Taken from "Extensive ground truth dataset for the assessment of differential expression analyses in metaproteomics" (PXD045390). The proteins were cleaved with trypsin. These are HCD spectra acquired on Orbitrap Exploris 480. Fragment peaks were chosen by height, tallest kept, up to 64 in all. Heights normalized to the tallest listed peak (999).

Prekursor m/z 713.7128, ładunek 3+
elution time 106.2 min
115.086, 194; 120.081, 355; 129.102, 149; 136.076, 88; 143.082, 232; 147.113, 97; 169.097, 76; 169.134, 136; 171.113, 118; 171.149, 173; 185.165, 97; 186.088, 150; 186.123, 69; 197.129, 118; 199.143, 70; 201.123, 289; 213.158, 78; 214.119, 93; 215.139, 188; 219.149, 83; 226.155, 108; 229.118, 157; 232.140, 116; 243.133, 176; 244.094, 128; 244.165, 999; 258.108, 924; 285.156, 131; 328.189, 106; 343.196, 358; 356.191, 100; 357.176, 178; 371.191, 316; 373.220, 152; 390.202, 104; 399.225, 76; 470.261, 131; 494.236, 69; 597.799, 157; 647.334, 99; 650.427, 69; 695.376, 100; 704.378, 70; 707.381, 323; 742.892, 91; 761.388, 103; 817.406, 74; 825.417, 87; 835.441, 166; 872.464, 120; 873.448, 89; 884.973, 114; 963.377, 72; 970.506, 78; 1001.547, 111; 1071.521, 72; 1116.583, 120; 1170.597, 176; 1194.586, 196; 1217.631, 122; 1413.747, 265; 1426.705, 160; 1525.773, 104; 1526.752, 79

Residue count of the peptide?
Number of residues: 20.

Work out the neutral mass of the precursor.
2138.117 Da, obtained as 3 × (m/z − 1.00728).

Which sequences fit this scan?
* AADIVANAPVTDHNFFLVPK (prob. 0.99)

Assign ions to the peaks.
147.11,y1+
244.17,y2+
1001.55,y8+
1116.58,y9+
1217.63,y10+
1413.75,y12+
707.38,y12++
742.89,y13++
835.44,y15++
884.97,y16++
143.08,b2+
258.11,b3+
371.19,b4+
470.26,b5+
129.10,y1-H2O+
226.16,y2-H2O+
115.09,a2+
343.20,a4+
169.10,AP internal
169.13,PV-CO internal
171.11,VA internal
185.17,IV-CO internal
186.09,AN internal
197.13,PV internal
201.12,VT internal
213.16,IV internal
229.12,DI internal
285.16,VAN internal
328.19,DIV internal
356.19,VANA internal
399.23,ADIV internal
120.08,imm F

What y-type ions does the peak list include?
y1, y2, y8, y9, y10, y12, y13, y15 and y16.